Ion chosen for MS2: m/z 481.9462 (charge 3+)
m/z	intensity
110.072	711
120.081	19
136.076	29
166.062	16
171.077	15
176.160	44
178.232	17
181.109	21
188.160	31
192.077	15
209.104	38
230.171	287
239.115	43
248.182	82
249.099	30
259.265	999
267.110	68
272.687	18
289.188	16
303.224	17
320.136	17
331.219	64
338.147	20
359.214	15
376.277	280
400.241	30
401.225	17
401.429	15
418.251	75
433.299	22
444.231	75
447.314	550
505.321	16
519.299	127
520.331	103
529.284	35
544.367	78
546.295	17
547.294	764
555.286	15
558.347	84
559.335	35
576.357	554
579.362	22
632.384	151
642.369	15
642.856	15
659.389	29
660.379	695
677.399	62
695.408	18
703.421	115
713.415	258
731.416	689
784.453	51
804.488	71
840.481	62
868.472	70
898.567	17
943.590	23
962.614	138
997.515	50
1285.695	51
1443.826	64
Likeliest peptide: [+229.1629]-TSELAHEAK[+229.1629] [very strong]
Modified residues: a TMT 6/10/11-plex tag on the N-terminus and a TMT 6/10/11-plex tag on K9
Formula: C57[13C]8H108N14[15N]2O20
Theoretical neutral mass: 1442.8135 Da
Matched intensity: 74%
Cleavages seen: 8 of 8
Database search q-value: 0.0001
Neutral mass: 1442.817 Da
Order not shown by the fragments: none
Identified fragments: 376.277 (y(1)+), 447.314 (y(2)+), 576.357 (y(3)+), 713.415 (y(4)+), 784.453 (y(5)+), 331.219 (b(1)+), 418.251 (b(2)+), 547.294 (b(3)+), 660.379 (b(4)+), 731.416 (b(5)+), 868.472 (b(6)+), 997.515 (b(7)+), 558.347 (y(3)-H2O+), 559.335 (y(3)-NH3+), 695.408 (y(4)-H2O+), 400.241 (b(2)-H2O+), 529.284 (b(3)-H2O+), 642.369 (b(4)-H2O+), 303.224 (a(1)+), 519.299 (a(3)+), 632.384 (a(4)+), 703.421 (a(5)+), 840.481 (a(6)+), 1443.826 (prec+), 181.109 (internal AH-CO), 209.104 (internal AH), 239.115 (internal HE-CO), 249.099 (internal HE-H2O), 267.110 (internal HE), 320.136 (internal AHE-H2O), 338.147 (internal AHE), 110.072 (immonium H), 230.171 (tag ion)

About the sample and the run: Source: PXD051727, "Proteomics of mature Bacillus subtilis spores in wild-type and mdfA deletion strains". This one is from Bacillus subtilis PY79. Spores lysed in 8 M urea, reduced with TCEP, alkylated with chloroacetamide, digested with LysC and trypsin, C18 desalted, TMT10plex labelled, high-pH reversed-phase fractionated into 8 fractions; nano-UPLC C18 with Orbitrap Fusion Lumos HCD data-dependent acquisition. Recorded for this sample: strain: PY79; material: mature spores; extract: high pH reversed-phase peptide fraction; fraction: 4. The protease used was trypsin.